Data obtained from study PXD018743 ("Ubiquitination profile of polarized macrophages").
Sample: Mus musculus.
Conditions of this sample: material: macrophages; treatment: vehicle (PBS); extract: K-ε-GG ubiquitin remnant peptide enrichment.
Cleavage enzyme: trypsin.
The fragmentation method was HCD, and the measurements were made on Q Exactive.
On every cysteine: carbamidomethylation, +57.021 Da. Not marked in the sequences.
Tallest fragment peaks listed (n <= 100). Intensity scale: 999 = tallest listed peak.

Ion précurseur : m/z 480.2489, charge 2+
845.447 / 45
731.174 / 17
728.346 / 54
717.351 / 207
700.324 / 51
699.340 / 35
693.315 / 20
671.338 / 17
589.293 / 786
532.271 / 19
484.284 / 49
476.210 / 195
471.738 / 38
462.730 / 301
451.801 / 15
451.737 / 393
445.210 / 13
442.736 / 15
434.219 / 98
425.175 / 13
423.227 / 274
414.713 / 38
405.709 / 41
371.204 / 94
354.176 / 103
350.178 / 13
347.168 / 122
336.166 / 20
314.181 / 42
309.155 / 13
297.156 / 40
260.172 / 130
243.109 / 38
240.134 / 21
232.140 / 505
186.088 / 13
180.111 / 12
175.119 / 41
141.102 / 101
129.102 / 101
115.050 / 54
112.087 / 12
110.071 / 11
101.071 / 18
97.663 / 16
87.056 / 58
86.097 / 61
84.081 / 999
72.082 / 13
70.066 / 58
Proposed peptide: K(gg)QLEDGR (confidence 99%)
Mods: a diglycine remnant of ubiquitin on K1 | Error: +0.0 ppm | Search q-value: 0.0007 | Precursor neutral mass: 958.483 Da | Peptide ends: one end was not made by the enzyme
Fragment matches: 86.097 -> immonium L/I, 101.071 -> immonium Q, 112.087 -> immonium R-NH3, 175.119 -> y1, 232.140 -> y2, 347.168 -> y3, 350.178 -> y6-H2O²⁺, 354.176 -> b2-NH3, 371.204 -> b2, 471.738 -> p-NH3²⁺, 476.210 -> y4, 484.284 -> b3, 589.293 -> y5, 699.340 -> y6-H2O, 700.324 -> y6-NH3, 717.351 -> y6